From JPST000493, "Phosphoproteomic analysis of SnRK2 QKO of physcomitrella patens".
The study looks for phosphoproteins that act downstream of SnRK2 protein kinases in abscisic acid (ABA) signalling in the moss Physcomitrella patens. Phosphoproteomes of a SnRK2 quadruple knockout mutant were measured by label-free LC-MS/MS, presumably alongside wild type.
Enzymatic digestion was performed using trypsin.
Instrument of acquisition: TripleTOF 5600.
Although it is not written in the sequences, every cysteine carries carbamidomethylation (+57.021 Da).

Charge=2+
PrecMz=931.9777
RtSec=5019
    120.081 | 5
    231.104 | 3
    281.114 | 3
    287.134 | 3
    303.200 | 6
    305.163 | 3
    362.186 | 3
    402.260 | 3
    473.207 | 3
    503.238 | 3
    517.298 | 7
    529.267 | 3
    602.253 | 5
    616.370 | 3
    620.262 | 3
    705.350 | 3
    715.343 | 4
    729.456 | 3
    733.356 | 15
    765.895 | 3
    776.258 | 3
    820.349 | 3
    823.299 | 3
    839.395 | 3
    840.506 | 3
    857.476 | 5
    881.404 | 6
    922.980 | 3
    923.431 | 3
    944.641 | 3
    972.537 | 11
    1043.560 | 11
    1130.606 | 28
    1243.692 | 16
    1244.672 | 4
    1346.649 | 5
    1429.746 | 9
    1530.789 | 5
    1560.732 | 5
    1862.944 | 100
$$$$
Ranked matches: {"GGAFTGEISADQLVDVGVK": 0.99}
Modifications: none
Precursor mass error: -0.7 ppm
Matched intensity: 81%
Backbone bonds with an ion: 10 of 18
Ions assigned: 120.081 imm(F) | 303.200 y3 | 473.207 b6-H2O | 517.298 y5 | 602.253 b7-H2O | 616.370 y6 | 620.262 b7 | 705.350 a8 | 715.343 b8-H2O | 729.456 y7 | 733.356 b8 | 765.895 y15^2+ | 922.980 precursor-H2O^2+ | 972.537 y9 | 1043.560 y10 | 1130.606 y11 | 1243.692 y12 | 1346.649 b14 | 1429.746 y14 | 1530.789 y15 | 1560.732 b16 | 1862.944 precursor